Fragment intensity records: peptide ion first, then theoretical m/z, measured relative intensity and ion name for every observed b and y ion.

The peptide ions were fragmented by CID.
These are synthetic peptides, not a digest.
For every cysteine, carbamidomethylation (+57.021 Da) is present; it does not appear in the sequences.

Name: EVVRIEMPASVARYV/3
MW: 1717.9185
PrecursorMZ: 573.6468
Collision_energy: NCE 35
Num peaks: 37
219.1290 5 y3^2
229.1183 4 b2
281.1496 5 y2
299.1896 1 b5^2
304.1818 4 y5^2
328.1867 4 b3
347.6978 10 y6^2
363.7109 2 b6^2
383.2163 10 y7^2
429.2311 14 b7^2
431.7427 81 y8^2
437.2507 14 y3
477.7575 13 b8^2
484.2878 3 b4
497.2629 31 y9^2
508.2878 92 y4
513.2761 21 b9^2
561.7842 100 y10^2
597.3719 47 b5
606.3263 18 b11^2
607.3562 28 y5
618.3263 1 y11^2
641.8448 10 b12^2
694.3882 40 y6
696.3768 8 y12^2
719.8954 17 b13^2
726.4145 10 b6
745.9110 20 y13^2
765.4254 12 y7
795.4453 2 y14^2
801.4271 35 b14^2
857.4550 24 b7
862.4781 17 y8
954.5077 1 b8
993.5186 1 y9
1025.5448 5 b9
1112.5769 1 b10

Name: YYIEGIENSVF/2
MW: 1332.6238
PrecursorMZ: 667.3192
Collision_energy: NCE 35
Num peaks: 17
265.1547 1 y2
327.1339 15 b2
352.1867 2 y3
440.2180 14 b3
466.2296 5 y4
569.2606 12 b4
595.2722 85 y5
626.2820 4 b5
708.3563 1 y6
739.3661 100 b6
765.3777 12 y7
868.4087 10 b7
894.4203 33 y8
982.4517 4 b8
1007.5044 1 y9
1069.4836 7 b9
1168.5521 38 b10

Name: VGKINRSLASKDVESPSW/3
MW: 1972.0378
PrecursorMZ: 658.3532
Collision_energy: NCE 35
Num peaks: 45
205.0972 5 y1
285.1921 1 b3
292.1292 6 y2
334.7137 1 b6^2
378.2298 1 b7^2
389.1819 15 y3
398.2762 2 b4
434.7718 4 b8^2
470.2903 2 b9^2
474.2271 1 y8^2
476.2140 9 y4
512.3191 1 b5
513.8063 2 b10^2
553.2617 1 y10^2
577.8538 2 b11^2
605.2566 2 y5
609.8037 5 y11^2
635.3673 10 b12^2
668.4202 1 b6
684.9016 11 b13^2
704.3250 2 y6
731.3702 1 y13^2
749.4229 42 b14^2
755.4523 1 b7
788.3917 6 y14^2
792.9388 84 b15^2
819.3519 1 y7
841.4652 10 b16^2
844.9338 14 y15^2
868.5363 4 b8
884.9813 100 b17^2
908.9813 1 y16^2
937.4919 3 y17^2
939.5734 4 b9
947.4469 1 y8
1026.6055 1 b10
1034.4789 2 y9
1105.5160 2 y10
1154.7004 1 b11
1218.6001 1 y11
1269.7274 1 b12
1305.6321 1 y12
1368.7958 1 b13
1497.8384 1 b14
1584.8704 1 b15